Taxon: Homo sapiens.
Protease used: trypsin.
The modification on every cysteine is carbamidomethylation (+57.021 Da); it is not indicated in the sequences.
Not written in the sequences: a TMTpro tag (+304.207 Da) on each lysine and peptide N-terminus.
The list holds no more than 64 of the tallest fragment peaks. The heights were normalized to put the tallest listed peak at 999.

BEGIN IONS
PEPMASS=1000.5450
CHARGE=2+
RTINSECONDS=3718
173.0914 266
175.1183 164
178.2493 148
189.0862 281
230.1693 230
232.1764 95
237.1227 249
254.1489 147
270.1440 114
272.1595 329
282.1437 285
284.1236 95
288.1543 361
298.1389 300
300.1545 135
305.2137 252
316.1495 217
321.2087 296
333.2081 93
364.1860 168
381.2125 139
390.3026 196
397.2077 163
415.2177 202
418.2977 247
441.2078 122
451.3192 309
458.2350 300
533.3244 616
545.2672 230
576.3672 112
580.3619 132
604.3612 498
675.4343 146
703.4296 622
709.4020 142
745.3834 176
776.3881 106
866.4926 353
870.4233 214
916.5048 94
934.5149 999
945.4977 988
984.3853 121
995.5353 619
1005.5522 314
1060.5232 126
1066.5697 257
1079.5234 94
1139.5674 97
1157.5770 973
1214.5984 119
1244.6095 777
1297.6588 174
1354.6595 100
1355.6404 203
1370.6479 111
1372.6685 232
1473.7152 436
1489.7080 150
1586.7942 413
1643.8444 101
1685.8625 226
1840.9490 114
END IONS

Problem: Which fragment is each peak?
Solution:
mz,ion
451.3192,y1 +K
580.3619,y2 +E
709.4020,y3 +E
934.5149,y5 +PQ
1005.5522,y6 +A
1297.6588,y8 +YE
418.2977,b1 +I
533.3244,b2 +D
604.3612,b3 +A
703.4296,b4 +V
866.4926,b5 +Y
995.5353,b6 +E
1066.5697,b7 +A
916.5048,y5-H2O
390.3026,a1
576.3672,a3
675.4343,a4
298.1389,int EAP
305.2137,intact tag

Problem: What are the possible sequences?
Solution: IDAVYEAPQEEK
P(correct): 99%

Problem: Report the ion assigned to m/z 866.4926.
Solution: m/z 866.4926 represents b5, namely the first 5 residues (IDAVY), charge 1+.

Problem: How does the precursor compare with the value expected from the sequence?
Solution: Using the theoretical m/z of 1000.5452, one obtains an error of -0.2 ppm.